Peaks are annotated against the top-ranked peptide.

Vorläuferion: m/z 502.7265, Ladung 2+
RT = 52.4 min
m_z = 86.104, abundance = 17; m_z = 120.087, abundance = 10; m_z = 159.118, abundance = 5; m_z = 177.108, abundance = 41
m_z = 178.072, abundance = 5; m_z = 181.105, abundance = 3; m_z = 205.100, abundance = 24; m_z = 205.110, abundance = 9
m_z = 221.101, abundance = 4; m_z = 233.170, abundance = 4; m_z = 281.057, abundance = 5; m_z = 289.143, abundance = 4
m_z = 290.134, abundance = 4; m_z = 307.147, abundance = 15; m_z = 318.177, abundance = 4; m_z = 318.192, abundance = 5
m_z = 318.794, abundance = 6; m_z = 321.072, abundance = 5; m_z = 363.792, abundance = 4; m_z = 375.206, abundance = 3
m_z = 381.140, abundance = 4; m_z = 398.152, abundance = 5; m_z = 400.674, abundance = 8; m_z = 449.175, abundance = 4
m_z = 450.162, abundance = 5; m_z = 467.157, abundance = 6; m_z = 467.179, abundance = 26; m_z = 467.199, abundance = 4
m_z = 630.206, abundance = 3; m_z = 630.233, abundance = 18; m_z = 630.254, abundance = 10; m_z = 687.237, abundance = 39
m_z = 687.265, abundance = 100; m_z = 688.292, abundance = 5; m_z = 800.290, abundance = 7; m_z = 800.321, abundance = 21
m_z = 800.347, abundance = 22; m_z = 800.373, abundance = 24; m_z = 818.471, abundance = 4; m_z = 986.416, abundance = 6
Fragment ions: a2 = 177.108, b2 = 205.100, y2 = 307.147, b3 = 318.177, C[Carbamidomethyl]C[Carbamidomethyl] internal = 321.072, b4 = 375.206, y6 2+ = 400.674, y3-NH3 = 450.162, y3 = 467.179, y4 = 630.233, y5 = 687.265, y6 = 800.347
Sequence: GFLGYC[Carbamidomethyl]C[Carbamidomethyl]K
P(correct): 99%
Other candidates: nothing close
PTMs: carbamidomethylation on C6 and carbamidomethylation on C7 | Matched intensity: 54% | Bond coverage: 5 of 7 | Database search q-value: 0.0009 | Observed mass: 1003.438 Da

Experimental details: Sample from Amphibalanus amphitrite. The study develops a pressure cycling technology workflow for extracting and digesting proteins from acorn barnacle adhesive (gummy glue) for proteomics. It compares several extraction solvents under pressure (100% or 30% hexafluoroisopropanol, 8 M urea, 60% methanol and combinations), each in triplicate. Proteolysis was carried out with trypsin. The instrument used was TripleTOF 5600.